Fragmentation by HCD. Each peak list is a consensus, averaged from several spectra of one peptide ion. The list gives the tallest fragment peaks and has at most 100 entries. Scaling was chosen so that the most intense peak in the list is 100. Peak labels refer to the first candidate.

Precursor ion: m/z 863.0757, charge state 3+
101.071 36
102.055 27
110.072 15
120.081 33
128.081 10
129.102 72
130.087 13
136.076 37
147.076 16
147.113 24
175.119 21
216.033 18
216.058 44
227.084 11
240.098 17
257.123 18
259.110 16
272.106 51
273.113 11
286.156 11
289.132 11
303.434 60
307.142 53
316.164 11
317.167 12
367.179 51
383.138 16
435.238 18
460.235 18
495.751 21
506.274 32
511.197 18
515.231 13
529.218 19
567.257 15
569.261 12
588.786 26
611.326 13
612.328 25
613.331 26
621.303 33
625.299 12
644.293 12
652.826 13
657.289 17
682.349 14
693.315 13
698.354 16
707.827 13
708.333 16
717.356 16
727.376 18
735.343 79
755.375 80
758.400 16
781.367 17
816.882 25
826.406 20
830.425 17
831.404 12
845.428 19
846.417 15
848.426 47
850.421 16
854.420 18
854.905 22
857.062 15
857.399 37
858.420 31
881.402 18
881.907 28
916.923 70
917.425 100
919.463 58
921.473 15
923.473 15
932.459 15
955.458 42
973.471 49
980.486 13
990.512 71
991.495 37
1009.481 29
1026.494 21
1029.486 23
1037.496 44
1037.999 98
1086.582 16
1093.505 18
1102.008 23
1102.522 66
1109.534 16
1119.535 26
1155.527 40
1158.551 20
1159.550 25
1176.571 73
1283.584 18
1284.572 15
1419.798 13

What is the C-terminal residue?
Lysine (K).

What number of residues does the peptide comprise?
Length: 24 residues.

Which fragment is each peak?
101.071  immonium Q
102.055  immonium E
129.102  y1-H2O
130.087  y1-NH3
147.113  y1
257.123  QQ internal
272.106  b2
273.113  b2 13C
289.132  y2-H2O
307.142  y2
367.179  b3-H2O
435.238  y3
460.235  y8++
495.751  y9++
506.274  y4
569.261  b11-H2O++
588.786  y11++
621.303  y5
644.293  y12-NH3++
652.826  y12++
707.827  y13-H2O++
708.333  y13-NH3++
727.376  a7
735.343  y6
755.375  b7
781.367  y14++
816.882  y15++
826.406  b8
830.425  y7-H2O
831.404  y7-NH3
848.426  y7
857.062  precursor-H2O+++
857.399  precursor-NH3+++
881.402  y16++
881.907  y16++ 13C
916.923  y17++
917.425  y17++ 13C
919.463  y8
955.458  b9
973.471  y18++
990.512  y9
1009.481  b10-NH3
1026.494  b10
1037.496  y20++
1037.999  y20++ 13C
1093.505  y21-NH3++
1102.008  y21++
1102.522  y10-NH3
1119.535  y10
1155.527  b11
1158.551  y22++
1159.550  y11-NH3
1176.571  y11
1283.584  b12
1284.572  b12 13C

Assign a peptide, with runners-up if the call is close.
{"C[+39.9949]KLEGAIAEAEQQGEAALNDAKC[+57.0215]K": 0.99}

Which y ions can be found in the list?
y1, y2, y3, y4, y5, y6, y7, y8, y9, y10, y11, y12, y14, y15, y16, y17, y18, y20, y21 and y22.